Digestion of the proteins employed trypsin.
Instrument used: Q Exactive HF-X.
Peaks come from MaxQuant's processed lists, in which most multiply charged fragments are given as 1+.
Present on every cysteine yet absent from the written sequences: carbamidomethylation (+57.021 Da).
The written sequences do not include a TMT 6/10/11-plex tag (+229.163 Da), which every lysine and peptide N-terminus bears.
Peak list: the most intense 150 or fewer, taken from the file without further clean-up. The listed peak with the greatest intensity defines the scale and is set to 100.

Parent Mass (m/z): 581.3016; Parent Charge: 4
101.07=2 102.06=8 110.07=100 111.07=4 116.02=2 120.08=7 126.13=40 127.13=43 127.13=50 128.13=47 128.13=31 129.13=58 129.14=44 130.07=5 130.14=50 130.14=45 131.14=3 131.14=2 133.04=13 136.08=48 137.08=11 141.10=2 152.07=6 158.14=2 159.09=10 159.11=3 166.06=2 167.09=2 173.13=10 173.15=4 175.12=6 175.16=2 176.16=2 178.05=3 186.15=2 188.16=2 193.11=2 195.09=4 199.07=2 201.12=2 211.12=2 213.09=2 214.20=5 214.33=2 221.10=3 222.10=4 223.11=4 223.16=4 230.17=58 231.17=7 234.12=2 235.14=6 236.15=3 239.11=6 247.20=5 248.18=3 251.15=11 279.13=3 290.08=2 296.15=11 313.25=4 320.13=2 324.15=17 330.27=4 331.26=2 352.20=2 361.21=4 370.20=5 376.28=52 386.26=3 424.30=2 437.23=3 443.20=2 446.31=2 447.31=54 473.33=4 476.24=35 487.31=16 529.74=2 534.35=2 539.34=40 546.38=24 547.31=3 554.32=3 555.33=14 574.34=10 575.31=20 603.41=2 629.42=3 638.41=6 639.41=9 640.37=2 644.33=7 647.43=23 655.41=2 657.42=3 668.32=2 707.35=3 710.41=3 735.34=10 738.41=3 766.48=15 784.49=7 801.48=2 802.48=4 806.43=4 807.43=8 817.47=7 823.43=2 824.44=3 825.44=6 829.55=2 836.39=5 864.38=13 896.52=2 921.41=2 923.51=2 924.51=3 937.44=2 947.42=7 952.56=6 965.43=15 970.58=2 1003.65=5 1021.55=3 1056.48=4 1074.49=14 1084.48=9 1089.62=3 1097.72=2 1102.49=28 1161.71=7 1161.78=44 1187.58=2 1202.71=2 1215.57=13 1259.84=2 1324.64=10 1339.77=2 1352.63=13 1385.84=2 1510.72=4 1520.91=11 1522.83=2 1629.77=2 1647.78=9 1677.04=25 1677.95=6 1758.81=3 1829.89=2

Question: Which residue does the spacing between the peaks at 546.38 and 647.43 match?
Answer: The spacing of 101.05 matches threonine (T), whose residue mass is 101.05.

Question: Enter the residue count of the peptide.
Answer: A total of 15 residues.

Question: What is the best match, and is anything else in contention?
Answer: MDVCETHLHWHTVAK - 0.99

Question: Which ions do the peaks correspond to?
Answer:
immonium E 102.06
immonium H 110.07
immonium H iso1 111.07
reporter ion 126.13
reporter ion 127.13
reporter ion 127.13
reporter ion 128.13
reporter ion 128.13
reporter ion 129.13
reporter ion 129.14
reporter ion 130.14
reporter ion 130.14
reporter ion 131.14
reporter ion 131.14
immonium C(cam) 133.04
immonium W 159.09
int. TV-28 173.13
int. TV 201.12
int. TH-28 211.12
int. TH-18 221.10
int. HL-28 223.16
tag ion 230.17
tag ion iso1 231.17
int. TH 239.11
int. HL 251.15
int. CE 290.08
int. HW-28 296.15
int. HW 324.15
int. THL 352.20
b1 361.21
y1 376.28
int. LHW 437.23
y2 447.31
b2 476.24
y3 546.38
a3 547.31
y7^2+ 554.32
b3 575.31
y4-18 629.42
y4 647.43
a4 707.35
b4 735.34
y5-18 766.48
y5 784.49
a5 836.39
b5 864.38
a6 937.44
b6-18 947.42
y6-18 952.56
b6 965.43
y6 970.58
a7 1074.49
b7-18 1084.48
y7-18 1089.62
b7 1102.49
a8 1187.58
y8-18 1202.71
b8 1215.57
a9 1324.64
y9-18 1339.77
b9 1352.63
b12-18 1758.81

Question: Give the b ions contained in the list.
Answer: b1, b2, b3, b4, b5, b6, b7, b8 and b9.